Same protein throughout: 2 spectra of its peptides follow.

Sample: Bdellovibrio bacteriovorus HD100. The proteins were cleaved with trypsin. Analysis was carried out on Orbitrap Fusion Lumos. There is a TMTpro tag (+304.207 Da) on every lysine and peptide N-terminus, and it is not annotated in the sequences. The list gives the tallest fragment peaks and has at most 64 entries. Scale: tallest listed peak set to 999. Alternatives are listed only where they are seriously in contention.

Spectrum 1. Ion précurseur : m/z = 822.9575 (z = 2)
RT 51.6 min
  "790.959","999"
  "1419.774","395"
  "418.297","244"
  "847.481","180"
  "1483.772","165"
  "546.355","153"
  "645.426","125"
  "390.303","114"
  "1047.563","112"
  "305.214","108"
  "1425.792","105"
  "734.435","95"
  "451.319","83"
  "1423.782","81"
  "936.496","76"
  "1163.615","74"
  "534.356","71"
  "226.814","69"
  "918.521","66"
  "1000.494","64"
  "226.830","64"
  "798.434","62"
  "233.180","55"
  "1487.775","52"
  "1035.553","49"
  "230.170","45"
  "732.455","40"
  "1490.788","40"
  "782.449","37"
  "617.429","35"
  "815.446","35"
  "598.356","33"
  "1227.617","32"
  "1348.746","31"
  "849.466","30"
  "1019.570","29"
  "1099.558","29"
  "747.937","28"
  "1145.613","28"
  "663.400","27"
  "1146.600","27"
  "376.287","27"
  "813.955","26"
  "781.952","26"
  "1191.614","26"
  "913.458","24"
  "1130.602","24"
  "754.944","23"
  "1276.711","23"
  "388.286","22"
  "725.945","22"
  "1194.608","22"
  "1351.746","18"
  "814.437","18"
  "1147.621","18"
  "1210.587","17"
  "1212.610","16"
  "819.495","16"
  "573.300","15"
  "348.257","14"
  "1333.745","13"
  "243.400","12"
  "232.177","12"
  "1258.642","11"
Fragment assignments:
y1 451.319
y2 598.356
y4 798.434
y5 913.458
y6 1000.494
y7 1099.558
y8 1227.617
b1 418.297
b2 546.355
b3 645.426
b4 732.455
b5 847.481
b6 918.521
b7 1047.563
b8 1194.608
y2-CH4SO 534.356
y3-CH4SO 663.400
y4-CH4SO 734.435
y5-CH4SO 849.466
y6-CH4SO 936.496
y8-CH4SO 1163.615
y8-NH3 1210.587
b8-CH4SO 1130.602
a1 390.303
a3 617.429
a7 1019.570
precursor-CH4SO 2+ 790.959
precursor-H2O 2+ 813.955
precursor-NH3 2+ 814.437
intact tag 305.214
Call: IQVSDAEM(+15.99)K
Probability correct: 99%
Other possibilities: none close

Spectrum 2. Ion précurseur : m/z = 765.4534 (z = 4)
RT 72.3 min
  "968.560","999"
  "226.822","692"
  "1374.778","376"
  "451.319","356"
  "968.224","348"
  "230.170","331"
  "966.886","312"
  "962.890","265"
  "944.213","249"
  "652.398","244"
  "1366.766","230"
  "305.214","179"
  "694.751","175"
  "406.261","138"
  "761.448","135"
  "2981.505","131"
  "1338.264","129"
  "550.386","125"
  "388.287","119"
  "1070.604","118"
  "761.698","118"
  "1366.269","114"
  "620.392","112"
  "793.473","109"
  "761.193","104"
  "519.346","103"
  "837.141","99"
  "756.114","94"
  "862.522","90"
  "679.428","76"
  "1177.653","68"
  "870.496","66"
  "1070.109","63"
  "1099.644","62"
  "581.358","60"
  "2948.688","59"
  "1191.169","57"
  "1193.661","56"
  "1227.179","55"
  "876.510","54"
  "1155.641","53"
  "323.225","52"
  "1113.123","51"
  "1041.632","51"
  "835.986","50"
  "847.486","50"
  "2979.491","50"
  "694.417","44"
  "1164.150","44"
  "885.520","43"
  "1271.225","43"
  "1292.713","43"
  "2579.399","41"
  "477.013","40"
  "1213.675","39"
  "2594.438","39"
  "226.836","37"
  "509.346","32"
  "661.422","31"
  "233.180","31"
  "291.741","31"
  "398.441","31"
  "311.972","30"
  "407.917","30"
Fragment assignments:
y1 451.319
y2 550.386
y3 679.428
y4 793.473
y9 2+ 1041.632
y9 3+ 694.751
y13 3+ 847.486
b1 406.261
b2 519.346
b3 620.392
b5 862.522
b9 2+ 835.986
b11 3+ 756.114
b13 3+ 837.141
y3-H2O 661.422
precursor-NH3 4+ 761.193
int FNK 694.417
intact tag 305.214
precursor-NH3 4+ iso1 761.448
precursor-NH3 4+ iso2 761.698
Call: TITLEDFNKKYNEVK
Probability correct: 99%
Other possibilities: none close

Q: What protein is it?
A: peptidylprolyl isomerase (ppiD, Q6MRQ5).

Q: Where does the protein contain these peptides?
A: TITLEDFNKKYNEVK (31-45), IQVSDAEMK (106-114).

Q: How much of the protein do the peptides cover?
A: Of the 269 residues in the protein, the peptides cover 24, or 9%.